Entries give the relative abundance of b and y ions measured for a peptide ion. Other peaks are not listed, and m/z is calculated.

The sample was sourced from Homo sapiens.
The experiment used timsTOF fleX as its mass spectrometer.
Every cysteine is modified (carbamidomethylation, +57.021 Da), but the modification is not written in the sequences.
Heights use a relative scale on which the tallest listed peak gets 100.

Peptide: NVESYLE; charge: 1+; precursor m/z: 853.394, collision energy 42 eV
214.119  56 = b2+,
343.161  100 = b3+,
511.240  38 = y4+,
640.282  73 = y5+,
739.351  33 = y6+

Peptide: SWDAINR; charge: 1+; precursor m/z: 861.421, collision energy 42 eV
389.146  35 = b3+,
460.183  100 = b4+,
473.283  84 = y4+,
573.267  48 = b5+,
588.310  10 = y5+

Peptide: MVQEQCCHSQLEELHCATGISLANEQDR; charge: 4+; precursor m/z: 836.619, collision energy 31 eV
231.116  36 = b2+,
290.146  28 = y2+,
331.149  42 = y5++,
359.175  29 = b3+,
366.667  32 = y6++,
418.204  22 = y3+,
423.209  65 = y7++,
466.725  81 = y8++,
488.217  43 = b4+,
523.267  35 = y9++,
547.247  63 = y4+,
551.778  42 = y10++,
580.718  10 = b9++,
616.276  31 = b5+,
661.290  77 = y5+,
701.289  54 = b11++,
732.327  100 = y6+,
786.365  42 = y14++,
845.411  6 = y7+,
932.443  18 = y8+,
971.950  44 = y17++,
1045.527  14 = y9+,
1121.461  22 = b18++,
1136.037  39 = y20++,
1149.972  35 = b19++,
1203.596  31 = y11+,
1206.514  27 = b20++,
1250.030  21 = b21++,
1274.634  29 = y12+,
1434.664  12 = y13+

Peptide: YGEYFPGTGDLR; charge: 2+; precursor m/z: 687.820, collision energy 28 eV
288.203  5 = y2+,
350.135  47 = b3+,
460.251  19 = y4+,
513.198  23 = b4+,
660.266  51 = b5+,
715.373  47 = y7+,
862.442  100 = y8+,
1025.505  34 = y9+,
1200.521  12 = b11+

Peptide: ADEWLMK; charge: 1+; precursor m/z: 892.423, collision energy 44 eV
316.114  40 = b3+,
391.237  14 = y3+,
502.193  100 = b4+,
577.317  25 = y4+,
615.277  38 = b5+,
706.359  40 = y5+,
746.318  17 = b6+

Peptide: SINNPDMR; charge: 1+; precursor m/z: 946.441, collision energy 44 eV
306.159  100 = y2+,
518.239  71 = y4+,
632.282  48 = y5+,
772.329  55 = b7+,
859.409  69 = y7+

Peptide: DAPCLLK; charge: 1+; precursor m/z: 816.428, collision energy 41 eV
373.281  85 = y3+,
444.155  29 = b4+,
630.364  100 = y5+,
670.323  80 = b6+,
701.401  14 = y6+

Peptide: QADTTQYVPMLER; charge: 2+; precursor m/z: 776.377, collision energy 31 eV
416.178  38 = b4+,
517.225  34 = b5+,
645.284  33 = b6+,
645.339  100 = y5+,
744.407  37 = y6+,
808.347  37 = b7+,
907.416  34 = b8+,
907.471  36 = y7+,
1035.529  6 = y8+,
1136.577  23 = y9+,
1352.651  15 = y11+

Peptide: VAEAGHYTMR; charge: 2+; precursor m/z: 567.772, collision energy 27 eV
300.155  73 = b3+,
371.193  100 = b4+,
407.207  84 = y3+,
565.273  48 = b6+,
570.270  99 = y4+,
707.329  64 = y5+,
764.351  46 = y6+,
835.388  9 = y7+,
964.431  36 = y8+

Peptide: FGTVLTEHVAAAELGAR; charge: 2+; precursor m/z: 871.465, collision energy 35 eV
416.262  72 = y4+,
518.297  23 = b5+,
616.341  65 = y6+,
619.345  100 = b6+,
687.378  65 = y7+,
758.416  39 = y8+,
857.484  26 = y9+,
885.446  96 = b8+,
984.515  11 = b9+,
994.543  92 = y10+,
1055.552  41 = b10+,
1126.589  63 = b11+,
1197.626  9 = b12+,
1224.633  52 = y12+,
1326.669  9 = b13+

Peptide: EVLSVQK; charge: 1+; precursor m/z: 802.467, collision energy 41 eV
275.171  63 = y2+,
342.202  50 = b3+,
374.240  100 = y3+,
429.234  52 = b4+,
528.303  29 = b5+,
574.356  48 = y5+,
656.361  35 = b6+

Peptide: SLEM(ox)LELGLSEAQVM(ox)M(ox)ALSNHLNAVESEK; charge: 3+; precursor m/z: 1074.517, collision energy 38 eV
776.378  11 = y7+,
832.412  37 = b7+,
889.434  65 = b8+,
889.463  31 = y8+,
1002.518  95 = b9+,
1026.521  74 = y9+,
1110.517  75 = y20++,
1195.570  100 = y22++,
1316.127  62 = b24++,
1411.718  12 = y13+